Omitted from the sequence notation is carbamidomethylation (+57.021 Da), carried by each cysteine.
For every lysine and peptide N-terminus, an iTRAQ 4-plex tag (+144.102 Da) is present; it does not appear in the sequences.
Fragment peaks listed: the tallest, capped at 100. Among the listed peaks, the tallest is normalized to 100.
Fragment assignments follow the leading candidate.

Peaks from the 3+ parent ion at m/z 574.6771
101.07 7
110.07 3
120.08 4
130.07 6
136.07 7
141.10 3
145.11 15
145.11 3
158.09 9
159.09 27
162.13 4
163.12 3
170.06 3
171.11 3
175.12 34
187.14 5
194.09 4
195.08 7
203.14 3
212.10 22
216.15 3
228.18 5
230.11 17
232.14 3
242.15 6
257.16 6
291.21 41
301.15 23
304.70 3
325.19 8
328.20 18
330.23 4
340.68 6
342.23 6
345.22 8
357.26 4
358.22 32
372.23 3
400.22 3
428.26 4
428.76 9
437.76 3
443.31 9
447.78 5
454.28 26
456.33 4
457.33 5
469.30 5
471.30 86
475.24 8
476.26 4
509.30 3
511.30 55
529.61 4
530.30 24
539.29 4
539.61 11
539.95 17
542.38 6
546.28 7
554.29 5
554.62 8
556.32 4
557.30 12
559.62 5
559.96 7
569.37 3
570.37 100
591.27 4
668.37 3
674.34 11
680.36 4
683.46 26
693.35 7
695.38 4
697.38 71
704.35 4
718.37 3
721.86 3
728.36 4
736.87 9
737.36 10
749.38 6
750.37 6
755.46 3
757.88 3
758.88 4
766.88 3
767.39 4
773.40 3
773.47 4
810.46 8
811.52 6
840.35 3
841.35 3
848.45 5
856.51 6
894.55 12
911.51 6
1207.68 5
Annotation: y1 = 291.21 | y2 = 454.28 | y3 = 511.30 | y4 = 697.38 | y5 = 810.46 | y6 = 911.51 | b1 = 216.15 | b3 = 358.22 | b4 = 471.30 | b5 = 570.37 | b6 = 683.46 | b7 = 811.52 | y4-NH3 = 680.36 | y4-NH3 2+ = 340.68 | b8-H2O = 894.55 | a3 = 330.23 | a4 = 443.31 | a5 = 542.38 | int(QT-H2O) = 212.10 | int(QT) = 230.11 | int(LQ) = 242.15 | Imm-Q = 101.07 | Imm-Y = 136.07 | Imm-W = 159.09 | cleaved tag = 145.11
Sequence: AAALVLQTIWGYK
Est. probability: 0.99
Modified residues: only the fixed ones
Matched intensity: 56%
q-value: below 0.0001
Protein's organism: Mus musculus
Observed mass: 1721.009 Da
Order not shown by the fragments: none

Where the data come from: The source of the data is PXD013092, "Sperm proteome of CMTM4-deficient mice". Sample: Mus musculus. Experimental condition: material: sperm; itraq mix: Cmtm4 knockout and wild type. The proteins underwent trypsin digestion. Spectra were acquired on Q Exactive.